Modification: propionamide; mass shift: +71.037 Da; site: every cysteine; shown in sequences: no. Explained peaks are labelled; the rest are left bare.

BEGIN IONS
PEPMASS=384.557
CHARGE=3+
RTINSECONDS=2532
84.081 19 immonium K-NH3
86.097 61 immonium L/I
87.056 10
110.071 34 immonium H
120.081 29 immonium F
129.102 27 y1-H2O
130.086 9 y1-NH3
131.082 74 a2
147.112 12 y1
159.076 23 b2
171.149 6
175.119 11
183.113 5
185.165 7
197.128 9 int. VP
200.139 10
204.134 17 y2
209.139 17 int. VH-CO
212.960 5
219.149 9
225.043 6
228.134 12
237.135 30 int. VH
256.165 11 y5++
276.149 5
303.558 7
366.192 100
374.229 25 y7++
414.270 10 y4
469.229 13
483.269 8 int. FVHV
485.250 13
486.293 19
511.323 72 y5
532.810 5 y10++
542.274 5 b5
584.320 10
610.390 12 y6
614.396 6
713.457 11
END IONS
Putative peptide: SAFVHVPPLGK, confident, 99%
Modified residues: none; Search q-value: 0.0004; Protein match: Pyroglutamyl-peptidase I (PGPEP1, A0ABI0P0F9); Residues: 189-199; Organism: Bos taurus; Neutral mass: 1150.649 Da; Order taken from the database: F3-V4, P8-L9

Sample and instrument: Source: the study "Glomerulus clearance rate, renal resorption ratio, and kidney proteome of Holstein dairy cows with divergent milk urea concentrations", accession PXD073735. The sample under study is from Bos taurus. Recorded for this sample: strain: German Holstein; material: kidney cortex and medulla; medium: total mixed ration, 15% crude protein. Digest: trypsin. Spectra from Q Exactive HF.